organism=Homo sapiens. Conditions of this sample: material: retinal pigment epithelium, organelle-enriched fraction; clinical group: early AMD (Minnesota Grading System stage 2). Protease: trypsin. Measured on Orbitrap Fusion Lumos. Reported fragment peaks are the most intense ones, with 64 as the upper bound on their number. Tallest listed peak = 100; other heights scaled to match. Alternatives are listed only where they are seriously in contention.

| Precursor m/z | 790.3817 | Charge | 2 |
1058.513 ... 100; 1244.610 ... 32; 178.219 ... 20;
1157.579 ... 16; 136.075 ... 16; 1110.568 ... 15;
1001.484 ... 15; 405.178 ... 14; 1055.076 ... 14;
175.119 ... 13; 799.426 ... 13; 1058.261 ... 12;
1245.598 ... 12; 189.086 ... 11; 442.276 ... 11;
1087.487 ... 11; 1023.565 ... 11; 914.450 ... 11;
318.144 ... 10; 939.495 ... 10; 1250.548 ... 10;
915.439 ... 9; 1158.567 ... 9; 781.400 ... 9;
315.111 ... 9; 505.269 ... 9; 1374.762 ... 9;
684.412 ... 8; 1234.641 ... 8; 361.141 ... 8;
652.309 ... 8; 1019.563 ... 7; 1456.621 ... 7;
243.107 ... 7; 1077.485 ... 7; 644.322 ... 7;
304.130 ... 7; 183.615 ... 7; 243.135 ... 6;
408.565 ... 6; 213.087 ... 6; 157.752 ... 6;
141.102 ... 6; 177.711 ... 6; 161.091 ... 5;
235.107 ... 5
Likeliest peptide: TSFSVGSDDELGPIR
Confidence in the match: firm
PTMs: none | Error: -2.4 ppm | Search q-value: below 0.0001 | Protein match: Rho GTPase-activating protein 35 (ARHGAP35, Q9NRY4) | Species: Homo sapiens | Neutral mass: 1578.749 Da | Order not fixed by the main ion series: T1-S2, E10-L11, G12-I14
Explained peaks: 161.091 is a(2), 175.119 is y(1), 189.086 is b(2), 235.107 is internal SF, 243.135 is internal EL, 318.144 is b(3)-18, 405.178 is b(4)-18, 442.276 is y(4), 684.412 is y(6), 799.426 is y(7), 914.450 is y(8), 1001.484 is y(9), 1058.513 is y(10), 1157.579 is y(11), 1244.610 is y(12)